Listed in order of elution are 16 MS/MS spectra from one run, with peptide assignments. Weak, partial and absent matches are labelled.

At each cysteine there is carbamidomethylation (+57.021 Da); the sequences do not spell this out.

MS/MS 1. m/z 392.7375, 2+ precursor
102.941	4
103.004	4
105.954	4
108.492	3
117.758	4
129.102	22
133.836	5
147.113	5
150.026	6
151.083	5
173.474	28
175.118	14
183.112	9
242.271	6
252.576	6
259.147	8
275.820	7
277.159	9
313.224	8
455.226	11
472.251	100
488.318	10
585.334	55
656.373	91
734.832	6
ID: KALPAER (probable)
Modified residues: none
Elemental formula: C34H61N11O10
Backbone bonds with an ion: 4 of 6
Precursor neutral mass: 783.460 Da
Interpreted peaks: 175.12 is y1, 183.11 is b2-17, 313.22 is b3, 455.23 is y4-17, 472.25 is y4, 585.33 is y5, 656.37 is y6

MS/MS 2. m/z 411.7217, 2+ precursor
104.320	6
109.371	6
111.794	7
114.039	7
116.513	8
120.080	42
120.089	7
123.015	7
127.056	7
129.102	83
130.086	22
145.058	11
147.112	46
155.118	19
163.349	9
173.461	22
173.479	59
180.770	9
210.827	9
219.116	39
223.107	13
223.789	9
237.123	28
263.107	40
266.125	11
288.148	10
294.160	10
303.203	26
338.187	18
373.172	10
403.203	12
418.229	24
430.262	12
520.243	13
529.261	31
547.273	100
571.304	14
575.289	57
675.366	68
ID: FKEDGVK (probable)
Modified residues: none
Elemental formula: C37H59N9O12
Backbone bonds with an ion: 5 of 6
Precursor neutral mass: 821.429 Da
Interpreted peaks: 120.08 is imm F, 129.10 is y1-18, 130.09 is y1-17, 147.11 is y1, 303.20 is y3, 338.19 is y6(2+), 373.17 is internal KED, 403.20 is p-17(2+), 418.23 is y4, 520.24 is b4, 529.26 is y5-18, 547.27 is y5, 675.37 is y6

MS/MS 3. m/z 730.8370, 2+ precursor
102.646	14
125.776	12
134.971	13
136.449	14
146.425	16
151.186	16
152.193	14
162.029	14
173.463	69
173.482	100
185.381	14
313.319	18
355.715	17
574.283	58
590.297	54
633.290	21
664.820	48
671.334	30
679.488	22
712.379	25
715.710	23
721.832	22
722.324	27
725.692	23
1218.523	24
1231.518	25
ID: unassigned
Precursor neutral mass: 1459.659 Da

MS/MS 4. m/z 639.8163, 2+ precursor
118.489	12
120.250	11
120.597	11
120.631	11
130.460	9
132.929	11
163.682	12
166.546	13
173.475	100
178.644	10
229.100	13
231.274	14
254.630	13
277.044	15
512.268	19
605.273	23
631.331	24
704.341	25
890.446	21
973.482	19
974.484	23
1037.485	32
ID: LQM(ox)SVVVEDDK (probable)
Modified residues: oxidation on M3
Elemental formula: C53H91N13O21S
Backbone bonds with an ion: 4 of 10
Precursor neutral mass: 1277.618 Da
Interpreted peaks: 605.27 is y5, 704.34 is y6, 890.45 is y8, 973.48 is y9-64, 974.48 is y9-64 isotope, 1037.49 is y9

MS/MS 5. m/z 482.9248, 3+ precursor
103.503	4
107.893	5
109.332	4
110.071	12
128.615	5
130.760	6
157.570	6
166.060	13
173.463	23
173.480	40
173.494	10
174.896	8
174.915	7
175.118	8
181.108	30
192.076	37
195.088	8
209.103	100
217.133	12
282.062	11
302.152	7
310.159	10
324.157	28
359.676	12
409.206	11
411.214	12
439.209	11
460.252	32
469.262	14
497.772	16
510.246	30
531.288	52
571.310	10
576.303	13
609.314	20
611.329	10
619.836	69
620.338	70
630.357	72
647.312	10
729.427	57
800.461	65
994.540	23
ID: AHPFGHAVVAGVER (confident)
Modified residues: none
Elemental formula: C65H99N21O17
Backbone bonds with an ion: 10 of 13
Precursor neutral mass: 1445.753 Da
Interpreted peaks: 110.07 is imm H, 175.12 is y1, 181.11 is a2, 195.09 is internal GH, 209.10 is b2, 302.15 is internal PFG, 324.16 is b6(2+), 359.68 is b7(2+), 409.21 is b8(2+), 439.21 is internal HPFG, 460.25 is y4, 469.26 is y9(2+), 497.77 is y10(2+), 510.25 is b5, 531.29 is y5, 571.31 is y11(2+), 609.31 is internal PFGHAV, 611.33 is y12-17(2+), 619.84 is y12(2+), 620.34 is y12(2+) isotope, 630.36 is y6, 647.31 is b6, 729.43 is y7, 800.46 is y8, 994.54 is y10

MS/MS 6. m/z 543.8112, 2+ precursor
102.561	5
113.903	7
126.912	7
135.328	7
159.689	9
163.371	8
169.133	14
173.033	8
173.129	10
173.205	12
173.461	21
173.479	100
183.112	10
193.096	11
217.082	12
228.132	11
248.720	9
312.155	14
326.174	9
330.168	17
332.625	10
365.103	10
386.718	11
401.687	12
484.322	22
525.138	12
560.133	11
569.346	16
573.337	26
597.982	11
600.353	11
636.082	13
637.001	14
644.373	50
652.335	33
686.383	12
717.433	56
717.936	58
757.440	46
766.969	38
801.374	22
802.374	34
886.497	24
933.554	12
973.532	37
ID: LSELAANIQK (probable)
Modified residues: none
Elemental formula: C47H83N13O16
Backbone bonds with an ion: 5 of 9
Precursor neutral mass: 1085.608 Da
Interpreted peaks: 173.13 is a2, 183.11 is b2-18, 312.16 is b3-18, 330.17 is b3, 573.34 is y5, 644.37 is y6, 886.50 is y8, 973.53 is y9

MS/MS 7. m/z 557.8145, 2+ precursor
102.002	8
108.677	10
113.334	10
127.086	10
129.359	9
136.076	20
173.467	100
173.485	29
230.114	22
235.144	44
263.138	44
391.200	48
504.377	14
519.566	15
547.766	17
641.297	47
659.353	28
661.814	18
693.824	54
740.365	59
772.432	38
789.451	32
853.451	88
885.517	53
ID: TQLLNADLAR (likely)
Precursor neutral mass: 1113.614 Da
Interpreted peaks: 230.11 is b2, 659.35 is y6, 772.43 is y7, 885.52 is y8

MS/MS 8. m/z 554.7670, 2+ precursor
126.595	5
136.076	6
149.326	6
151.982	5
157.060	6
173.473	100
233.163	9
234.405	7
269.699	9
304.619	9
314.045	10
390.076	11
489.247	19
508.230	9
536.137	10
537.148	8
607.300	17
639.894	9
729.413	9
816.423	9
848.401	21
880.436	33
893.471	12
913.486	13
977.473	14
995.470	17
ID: MPSSVVWM(ox)R (likely)
Precursor neutral mass: 1107.519 Da
Interpreted peaks: 489.25 is y8(2+), 508.23 is y3, 607.30 is y4, 880.44 is y7, 913.49 is y8-64, 977.47 is y8

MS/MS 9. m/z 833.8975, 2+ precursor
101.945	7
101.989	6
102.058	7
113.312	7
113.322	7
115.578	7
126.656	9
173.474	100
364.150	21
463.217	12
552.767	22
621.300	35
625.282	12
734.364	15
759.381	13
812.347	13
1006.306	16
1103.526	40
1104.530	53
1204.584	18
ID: AEYVTPTFHPEYGR (probable)
Modified residues: none
Elemental formula: C77H107N19O23
Backbone bonds with an ion: 4 of 13
Precursor neutral mass: 1665.780 Da
Interpreted peaks: 364.15 is b3, 463.22 is b4, 621.30 is y5, 1103.53 is y9, 1104.53 is y9 isotope, 1204.58 is y10

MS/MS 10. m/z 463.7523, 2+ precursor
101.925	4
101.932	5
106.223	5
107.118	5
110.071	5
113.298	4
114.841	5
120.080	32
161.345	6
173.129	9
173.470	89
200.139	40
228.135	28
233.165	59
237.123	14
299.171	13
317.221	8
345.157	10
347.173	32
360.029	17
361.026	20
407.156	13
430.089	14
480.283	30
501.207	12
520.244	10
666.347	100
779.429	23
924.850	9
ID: FIADYGLK (likely)
Precursor neutral mass: 925.490 Da
Interpreted peaks: 120.08 is imm F, 233.17 is a2, 317.22 is y3, 407.16 is internal ADYG, 480.28 is y4, 666.35 is y6, 779.43 is y7

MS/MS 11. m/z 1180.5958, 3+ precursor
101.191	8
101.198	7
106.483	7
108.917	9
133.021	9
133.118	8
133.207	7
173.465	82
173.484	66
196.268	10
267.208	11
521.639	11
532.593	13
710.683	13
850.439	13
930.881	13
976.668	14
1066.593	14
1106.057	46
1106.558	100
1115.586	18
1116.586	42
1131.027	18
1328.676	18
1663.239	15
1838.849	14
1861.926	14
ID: unidentified
Precursor neutral mass: 3538.766 Da

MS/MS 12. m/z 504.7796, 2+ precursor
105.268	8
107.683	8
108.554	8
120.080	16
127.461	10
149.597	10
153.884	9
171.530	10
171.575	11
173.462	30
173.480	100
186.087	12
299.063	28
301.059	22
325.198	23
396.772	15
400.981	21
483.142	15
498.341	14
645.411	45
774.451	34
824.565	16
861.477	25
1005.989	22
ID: FSEFLIPR (probable)
Modified residues: none
Elemental formula: C49H73N11O12
Backbone bonds with an ion: 4 of 7
Precursor neutral mass: 1007.545 Da
Interpreted peaks: 120.08 is imm F, 498.34 is y4, 645.41 is y5, 774.45 is y6, 861.48 is y7

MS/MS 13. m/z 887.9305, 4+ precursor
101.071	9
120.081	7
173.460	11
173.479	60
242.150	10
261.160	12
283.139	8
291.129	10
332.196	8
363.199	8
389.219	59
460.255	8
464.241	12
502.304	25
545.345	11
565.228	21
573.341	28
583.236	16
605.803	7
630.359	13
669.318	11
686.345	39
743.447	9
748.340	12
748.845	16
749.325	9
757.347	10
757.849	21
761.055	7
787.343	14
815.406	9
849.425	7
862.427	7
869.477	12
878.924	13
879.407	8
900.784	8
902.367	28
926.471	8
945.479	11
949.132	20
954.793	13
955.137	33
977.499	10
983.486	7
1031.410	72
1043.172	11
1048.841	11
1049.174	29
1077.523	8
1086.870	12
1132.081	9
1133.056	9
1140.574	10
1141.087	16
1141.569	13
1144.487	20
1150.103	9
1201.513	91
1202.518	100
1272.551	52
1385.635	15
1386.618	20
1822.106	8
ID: unassigned
Precursor neutral mass: 3547.693 Da
A peptide near this m/z would explain some peaks: FLQLAGIEDCYTTSR (2+), giving 261.16 is b2, 363.20 is y3, 389.22 is b3, 502.30 is b4, 573.34 is b5, 630.36 is b6, 743.45 is b7, 787.34 is y6, 902.37 is y7, 1031.41 is y8, 1144.49 is y9, 1201.51 is y10, 1272.55 is y11, 1385.64 is y12

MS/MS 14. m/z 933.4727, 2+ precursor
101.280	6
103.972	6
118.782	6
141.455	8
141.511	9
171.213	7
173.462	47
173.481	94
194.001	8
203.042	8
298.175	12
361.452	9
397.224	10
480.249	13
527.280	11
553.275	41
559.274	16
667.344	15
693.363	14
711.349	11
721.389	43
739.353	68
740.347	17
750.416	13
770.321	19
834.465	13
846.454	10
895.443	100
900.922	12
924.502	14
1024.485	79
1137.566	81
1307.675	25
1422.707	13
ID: LTTQDGLLEGVWSYQR (probable)
Modified residues: none
Elemental formula: C83H128N22O27
Backbone bonds with an ion: 7 of 15
Precursor neutral mass: 1864.931 Da
Interpreted peaks: 298.18 is b3-18, 553.28 is y4, 559.27 is b5, 739.35 is y5, 895.44 is y7, 1024.49 is y8, 1137.57 is y9, 1307.68 is y11, 1422.71 is y12

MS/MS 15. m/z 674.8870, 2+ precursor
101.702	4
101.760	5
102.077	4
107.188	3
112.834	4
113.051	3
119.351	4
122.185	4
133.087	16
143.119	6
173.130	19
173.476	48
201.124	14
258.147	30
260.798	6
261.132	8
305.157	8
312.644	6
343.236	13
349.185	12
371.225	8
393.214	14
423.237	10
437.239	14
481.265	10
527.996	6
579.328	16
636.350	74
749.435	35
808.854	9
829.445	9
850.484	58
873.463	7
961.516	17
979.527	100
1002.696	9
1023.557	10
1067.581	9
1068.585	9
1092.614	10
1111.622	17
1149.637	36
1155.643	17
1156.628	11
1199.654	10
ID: no confident match
Precursor neutral mass: 1347.759 Da

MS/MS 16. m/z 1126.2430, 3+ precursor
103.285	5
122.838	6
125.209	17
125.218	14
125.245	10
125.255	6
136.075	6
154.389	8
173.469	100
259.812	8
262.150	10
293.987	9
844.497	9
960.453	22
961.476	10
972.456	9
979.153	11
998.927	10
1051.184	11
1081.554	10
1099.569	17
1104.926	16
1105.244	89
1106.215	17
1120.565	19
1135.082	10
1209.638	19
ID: no peptide assigned
Precursor neutral mass: 3375.707 Da

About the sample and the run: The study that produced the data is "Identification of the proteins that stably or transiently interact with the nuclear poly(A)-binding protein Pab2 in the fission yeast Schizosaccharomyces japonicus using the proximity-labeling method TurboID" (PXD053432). The analysed material came from Schizosaccharomyces japonicus. Conditions of this sample: material: vegetative cells; genotype: parental strain (untagged); treatment: no bait (parental control); extract: streptavidin enrichment of biotinylated proteins. The digest was prepared with trypsin. Precursors were fragmented using HCD; instrument: Orbitrap Fusion.